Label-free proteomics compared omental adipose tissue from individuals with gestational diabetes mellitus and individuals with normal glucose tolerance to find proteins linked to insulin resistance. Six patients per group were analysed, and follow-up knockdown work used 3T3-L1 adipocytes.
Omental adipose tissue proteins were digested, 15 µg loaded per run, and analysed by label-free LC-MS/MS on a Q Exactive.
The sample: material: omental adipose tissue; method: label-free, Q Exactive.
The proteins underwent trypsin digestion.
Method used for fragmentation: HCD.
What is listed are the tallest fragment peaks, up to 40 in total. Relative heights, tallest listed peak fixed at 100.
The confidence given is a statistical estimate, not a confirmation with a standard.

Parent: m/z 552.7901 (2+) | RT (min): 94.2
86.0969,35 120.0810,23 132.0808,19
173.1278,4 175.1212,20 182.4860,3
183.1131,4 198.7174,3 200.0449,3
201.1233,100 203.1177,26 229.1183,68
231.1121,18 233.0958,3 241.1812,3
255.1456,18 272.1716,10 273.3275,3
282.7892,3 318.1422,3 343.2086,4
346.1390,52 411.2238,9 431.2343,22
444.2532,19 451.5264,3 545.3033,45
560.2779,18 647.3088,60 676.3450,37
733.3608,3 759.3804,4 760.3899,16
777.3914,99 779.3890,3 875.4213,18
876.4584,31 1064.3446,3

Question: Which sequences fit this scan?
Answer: N(+0.98)LVTMTTAPR (confidence 99%)

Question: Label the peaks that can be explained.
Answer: a2 (201.12), y7 (777.39), b2 (229.12), y5 (545.30), y6 (676.35), imm. L/I (86.10), y8 (876.46), y1 (175.12), y4 (444.25), b5 (560.28), y2-NH3 (255.15), y2 (272.17), b4-H2O (411.22), y7-H2O (759.38), y3 (343.21), int TM (233.10)

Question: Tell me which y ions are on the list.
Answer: y1, y2, y3, y4, y5, y6, y7 and y8.

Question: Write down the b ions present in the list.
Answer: b2 and b5.

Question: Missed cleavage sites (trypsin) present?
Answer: Missed cleavages: none.